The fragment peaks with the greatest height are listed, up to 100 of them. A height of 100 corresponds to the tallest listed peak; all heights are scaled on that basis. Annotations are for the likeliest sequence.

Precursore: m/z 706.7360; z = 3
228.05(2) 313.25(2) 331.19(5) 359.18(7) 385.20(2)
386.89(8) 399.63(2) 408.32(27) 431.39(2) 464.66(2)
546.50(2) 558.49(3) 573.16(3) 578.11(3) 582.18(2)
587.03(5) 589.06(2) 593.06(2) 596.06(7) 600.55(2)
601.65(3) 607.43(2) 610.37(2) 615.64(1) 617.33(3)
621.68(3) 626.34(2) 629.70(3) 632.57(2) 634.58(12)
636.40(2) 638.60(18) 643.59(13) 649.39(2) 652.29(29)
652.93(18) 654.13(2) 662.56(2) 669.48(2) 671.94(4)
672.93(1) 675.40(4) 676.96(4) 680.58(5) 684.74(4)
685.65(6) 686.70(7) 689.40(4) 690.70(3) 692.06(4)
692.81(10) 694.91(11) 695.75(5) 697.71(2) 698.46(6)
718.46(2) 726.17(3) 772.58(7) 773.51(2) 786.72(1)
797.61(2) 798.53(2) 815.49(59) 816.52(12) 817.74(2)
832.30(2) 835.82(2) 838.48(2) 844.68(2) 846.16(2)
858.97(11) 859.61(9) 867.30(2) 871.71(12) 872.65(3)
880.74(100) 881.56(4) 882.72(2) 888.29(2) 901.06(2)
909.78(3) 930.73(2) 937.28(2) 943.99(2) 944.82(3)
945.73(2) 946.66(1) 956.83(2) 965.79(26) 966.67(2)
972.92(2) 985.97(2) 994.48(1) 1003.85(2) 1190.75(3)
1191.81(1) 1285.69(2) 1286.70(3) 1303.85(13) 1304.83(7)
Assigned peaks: 431.39 (y3 +IK[+43.0058]K), 546.50 (y4 +D), 617.33 (y5 +A), 718.46 (y6 +T), 815.49 (y7 +P), 408.32 (y7++), 669.48 (y13++), 726.17 (y14++ +L), 880.74 (y17++ +PLV), 937.28 (y18++ +L), 965.79 (y19++ +G), 359.18 (b4), 1190.75 (b13), 596.06 (b13++), 1303.85 (b14 +I), 871.71 (y17-H2O++), 643.59 (b14-H2O++), 652.29 (b14++ or b20-H2O+++), 816.52 (y7 isotope), 1191.81 (b13 isotope), 1304.83 (b14 isotope)
Sequence: STGLPLVLHGGTGIPTADIK[+43.0058]K - 0.90
Mods: carbamylation on K20
Molecular formula: C94H160N26O29
Monoisotopic mass: 2117.1845 Da
Mass error: +0.8 ppm
Explained intensity: 54%
Bond coverage: 11 of 20
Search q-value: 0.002
Protein's organism: Bacillus subtilis
Residues whose order the peaks leave open: S1-T2, P5-V7, H9-G13, I19-K21

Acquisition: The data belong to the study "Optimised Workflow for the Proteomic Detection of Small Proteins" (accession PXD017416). The sample comes from Bacillus subtilis subsp. subtilis str. 168. The sample: strain: 168 trp+; material: cells; extract: Lys-C digest; method: LTQ Orbitrap Elite, CID. Note that fragmentation was by CID. Fragment m/z values are accurate only to about 0.5.